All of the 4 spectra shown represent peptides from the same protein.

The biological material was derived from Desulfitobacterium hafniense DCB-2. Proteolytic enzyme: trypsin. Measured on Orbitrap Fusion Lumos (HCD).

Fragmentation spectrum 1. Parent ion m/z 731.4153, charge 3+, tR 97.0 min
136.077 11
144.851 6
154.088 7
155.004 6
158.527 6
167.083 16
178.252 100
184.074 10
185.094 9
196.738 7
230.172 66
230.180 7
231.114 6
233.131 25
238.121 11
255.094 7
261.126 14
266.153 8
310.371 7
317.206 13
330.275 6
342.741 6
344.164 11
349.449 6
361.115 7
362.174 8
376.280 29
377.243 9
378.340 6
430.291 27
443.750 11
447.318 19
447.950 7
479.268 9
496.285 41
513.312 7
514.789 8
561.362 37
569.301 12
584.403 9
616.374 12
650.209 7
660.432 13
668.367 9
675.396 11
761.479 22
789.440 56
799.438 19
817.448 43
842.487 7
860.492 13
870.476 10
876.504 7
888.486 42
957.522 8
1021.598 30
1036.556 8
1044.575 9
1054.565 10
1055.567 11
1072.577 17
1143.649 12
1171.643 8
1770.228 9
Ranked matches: {"(tmt)-SIWGGSAPSVPYTVNAK(tmt)": 0.99}
Matched peaks: imm Y 136.077, cleaved tag 230.172, b1 317.206, internal PYT-H2O 344.164, internal PYT 362.174, y1 376.280, b2 430.291, y2 447.318, y3 561.362, b3 616.374, y4 660.432, y5 761.479, b6-H2O 799.438, b6 817.448, a7 860.492, b7-H2O 870.476, b7 888.486, y7 1021.598, a9 1044.575, b9-H2O 1054.565, b9-H2O iso1 1055.567, b9 1072.577, a10 1143.649, b10 1171.643

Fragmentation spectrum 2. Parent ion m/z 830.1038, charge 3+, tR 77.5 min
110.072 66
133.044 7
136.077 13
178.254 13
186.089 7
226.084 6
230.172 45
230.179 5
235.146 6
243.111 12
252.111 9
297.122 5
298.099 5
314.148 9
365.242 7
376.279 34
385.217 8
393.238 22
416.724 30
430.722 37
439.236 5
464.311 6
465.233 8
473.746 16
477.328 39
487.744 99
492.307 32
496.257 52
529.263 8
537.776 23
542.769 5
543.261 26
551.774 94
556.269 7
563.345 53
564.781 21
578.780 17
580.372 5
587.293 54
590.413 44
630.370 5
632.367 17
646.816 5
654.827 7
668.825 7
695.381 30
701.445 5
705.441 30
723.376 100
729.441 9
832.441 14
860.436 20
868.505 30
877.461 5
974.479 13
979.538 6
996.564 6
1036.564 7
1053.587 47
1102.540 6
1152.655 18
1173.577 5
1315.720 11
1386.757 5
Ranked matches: {"(tmt)-YVAC(cam)HNQAYVGQYDLTK(tmt)": 0.99}
Matched peaks: imm H 110.072, imm C(cam) 133.044, imm Y 136.077, internal GQ 186.089, cleaved tag 230.172, internal NQ 243.111, internal HN 252.111, internal C(cam)H 298.099, internal NQA 314.148, a1 365.242, y1 376.279, b1 393.238, b5²⁺ 430.722, a2 464.311, y2 477.328, b6²⁺ 487.744, b2 492.307, b7-H2O²⁺ 542.769, b7-NH3²⁺ 543.261, b7²⁺ 551.774, b3 563.345, b8-NH3²⁺ 578.780, b8²⁺ 587.293, y3 590.413, b9²⁺ 668.825, a4 695.381, y4 705.441, b4 723.376, a5 832.441, b5 860.436, y5 868.505, b6 974.479, y6-NH3 979.538, y6 996.564, y7-NH3 1036.564, y7 1053.587, b7 1102.540, y8 1152.655, b8 1173.577, y9 1315.720, y10 1386.757

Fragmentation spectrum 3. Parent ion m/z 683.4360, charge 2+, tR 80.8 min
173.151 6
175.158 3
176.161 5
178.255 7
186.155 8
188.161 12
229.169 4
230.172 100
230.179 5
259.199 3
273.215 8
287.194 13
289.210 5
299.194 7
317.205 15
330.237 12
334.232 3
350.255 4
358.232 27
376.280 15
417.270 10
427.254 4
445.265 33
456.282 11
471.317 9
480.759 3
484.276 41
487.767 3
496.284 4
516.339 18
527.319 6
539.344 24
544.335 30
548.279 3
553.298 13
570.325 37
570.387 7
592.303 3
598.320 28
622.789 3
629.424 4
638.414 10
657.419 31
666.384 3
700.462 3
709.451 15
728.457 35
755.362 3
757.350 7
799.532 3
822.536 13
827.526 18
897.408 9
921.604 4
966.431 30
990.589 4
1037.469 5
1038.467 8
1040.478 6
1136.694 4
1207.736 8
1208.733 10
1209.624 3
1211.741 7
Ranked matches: {"(tmt)-SQVLAVYK(tmt)": 0.99}
Matched peaks: cleaved tag 230.172, a1 289.210, b1 317.205, y1 376.280, a2 417.270, b2-H2O 427.254, b2 445.265, a3 516.339, y2 539.344, b3 544.335, a4 629.424, y3 638.414, b4 657.419, a5 700.462, y4 709.451, b5 728.457, a6 799.532, y5 822.536, b6 827.526, y6 921.604, b7 990.589

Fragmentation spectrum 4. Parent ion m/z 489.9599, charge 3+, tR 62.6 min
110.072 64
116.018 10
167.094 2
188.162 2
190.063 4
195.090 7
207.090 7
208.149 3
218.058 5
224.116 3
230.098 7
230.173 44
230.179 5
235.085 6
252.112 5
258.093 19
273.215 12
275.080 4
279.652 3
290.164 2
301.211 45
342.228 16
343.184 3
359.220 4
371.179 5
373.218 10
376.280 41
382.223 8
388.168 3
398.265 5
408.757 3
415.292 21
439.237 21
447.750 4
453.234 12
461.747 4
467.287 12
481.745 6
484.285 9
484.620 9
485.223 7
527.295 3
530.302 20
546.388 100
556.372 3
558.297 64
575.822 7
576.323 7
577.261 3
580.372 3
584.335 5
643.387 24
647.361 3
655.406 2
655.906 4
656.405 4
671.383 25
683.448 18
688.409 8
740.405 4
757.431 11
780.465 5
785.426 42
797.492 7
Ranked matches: {"(tmt)-APC(cam)INHGLK(tmt)": 0.99}
Matched peaks: imm H 110.072, internal HG-CO 167.094, internal HG 195.090, internal NH-CO 224.116, internal PC(cam)-CO 230.098, cleaved tag 230.173, internal NH 252.112, internal PC(cam) 258.093, a1 273.215, b1 301.211, y4²⁺ 342.228, internal PC(cam)I 371.179, y1 376.280, internal C(cam)IN 388.168, b2 398.265, b6-NH3²⁺ 453.234, b6²⁺ 461.747, b7-NH3²⁺ 481.745, precursor-NH3³⁺ 484.285, precursor-NH3³⁺ iso1 484.620, internal PC(cam)IN 485.223, y7-NH3²⁺ 527.295, a3 530.302, y3 546.388, b3 558.297, y8-NH3²⁺ 575.822, y8-NH3²⁺ iso1 576.323, y8²⁺ 584.335, a4 643.387, b4 671.383, y4 683.448, a5 757.431, y5-NH3 780.465, b5 785.426, y5 797.492

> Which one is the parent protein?
Pyruvate:ferredoxin oxidoreductase (Dhaf_0054, B8FY18).

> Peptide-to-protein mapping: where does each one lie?
SQVLAVYK (371-378), YVACHNQAYVGQYDLTK (484-500), SIWGGSAPSVPYTVNAK (844-860), APCINHGLK (1073-1081).

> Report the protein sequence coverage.
That is 51 of 1176 residues, so 4%.